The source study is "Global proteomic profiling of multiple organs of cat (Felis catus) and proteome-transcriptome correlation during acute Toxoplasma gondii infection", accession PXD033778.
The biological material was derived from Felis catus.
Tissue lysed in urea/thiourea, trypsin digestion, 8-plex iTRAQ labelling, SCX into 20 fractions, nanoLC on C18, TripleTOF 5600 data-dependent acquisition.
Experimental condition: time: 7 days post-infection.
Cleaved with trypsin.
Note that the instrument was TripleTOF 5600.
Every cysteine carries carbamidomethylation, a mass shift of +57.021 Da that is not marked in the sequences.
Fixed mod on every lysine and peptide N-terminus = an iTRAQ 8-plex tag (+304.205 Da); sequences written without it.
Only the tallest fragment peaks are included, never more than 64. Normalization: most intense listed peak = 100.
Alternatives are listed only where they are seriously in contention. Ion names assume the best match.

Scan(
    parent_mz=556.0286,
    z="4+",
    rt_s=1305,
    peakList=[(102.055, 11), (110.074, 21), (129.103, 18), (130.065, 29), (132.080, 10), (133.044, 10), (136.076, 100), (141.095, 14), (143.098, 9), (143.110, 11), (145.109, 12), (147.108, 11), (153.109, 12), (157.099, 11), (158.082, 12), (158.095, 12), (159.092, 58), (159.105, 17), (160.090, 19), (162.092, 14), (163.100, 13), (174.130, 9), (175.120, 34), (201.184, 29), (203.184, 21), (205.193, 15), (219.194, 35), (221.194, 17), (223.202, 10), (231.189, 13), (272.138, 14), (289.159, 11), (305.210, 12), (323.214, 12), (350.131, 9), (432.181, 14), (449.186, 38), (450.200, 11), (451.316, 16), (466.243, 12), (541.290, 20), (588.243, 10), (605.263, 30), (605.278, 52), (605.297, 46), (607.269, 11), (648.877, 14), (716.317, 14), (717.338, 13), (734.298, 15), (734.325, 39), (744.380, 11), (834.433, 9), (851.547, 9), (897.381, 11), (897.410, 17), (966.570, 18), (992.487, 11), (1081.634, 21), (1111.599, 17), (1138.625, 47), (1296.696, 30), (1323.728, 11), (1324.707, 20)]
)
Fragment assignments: 175.120 is y1+ | 289.159 is y2+ | 449.186 is y3+ | 605.278 is y5+ | 734.325 is y6+ | 897.381 is y7+ | 851.547 is b2+ | 966.570 is b3+ | 1138.625 is b5+ | 1324.707 is b6+ | 744.380 is b7++ | 158.095 is y1-NH3+ | 272.138 is y2-NH3+ | 588.243 is y5-NH3+ | 716.317 is y6-H2O+ | 1296.696 is a6+ | 350.131 is int(YEG) | 102.055 is immonium E | 136.076 is immonium Y | 159.092 is immonium W | 305.210 is cleaved tag
Call: KNDDGWYEGVCNR [0.99]
Molecular formula: C81[13C]14H145N27[15N]2O30S; Calculated mass: 2220.0843 Da; Error: +0.4 ppm; Share of listed intensity explained: 45%; Bond coverage: 9 of 12; From protein: Abl interactor 1 (ABI1, A0ABI7YS12); Protein's organism: Felis catus